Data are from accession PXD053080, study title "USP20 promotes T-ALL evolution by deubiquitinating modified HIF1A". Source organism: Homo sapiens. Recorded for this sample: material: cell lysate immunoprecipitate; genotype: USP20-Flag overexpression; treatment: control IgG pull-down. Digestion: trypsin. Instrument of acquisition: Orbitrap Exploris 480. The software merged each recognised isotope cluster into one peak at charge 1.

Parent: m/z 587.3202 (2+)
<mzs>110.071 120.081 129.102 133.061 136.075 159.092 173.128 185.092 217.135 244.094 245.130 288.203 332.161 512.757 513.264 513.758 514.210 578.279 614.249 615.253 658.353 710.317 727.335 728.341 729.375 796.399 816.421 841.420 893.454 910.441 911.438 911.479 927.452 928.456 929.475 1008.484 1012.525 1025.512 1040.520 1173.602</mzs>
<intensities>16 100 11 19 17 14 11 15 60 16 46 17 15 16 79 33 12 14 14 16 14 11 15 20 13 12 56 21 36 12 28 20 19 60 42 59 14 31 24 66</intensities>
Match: MLISAASPDIR
Match probability: 98%
Other candidates: nothing close
Modified residues: none | Theoretical neutral mass: 1172.6223 Da | Mass error: +3.0 ppm | Explained intensity: 17% | Backbone bonds with an ion: 4 of 10 | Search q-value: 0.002 | Protein match: Transcription factor E2F7 (E2F7, Q96AV8) | Protein's organism: Homo sapiens | Order not fixed by the main ion series: M1-L2, S4-A5, A6-D9, I10-R11
Interpreted peaks: 217.135 a2, 245.130 b2, 288.203 y2, 658.353 y6, 816.421 y8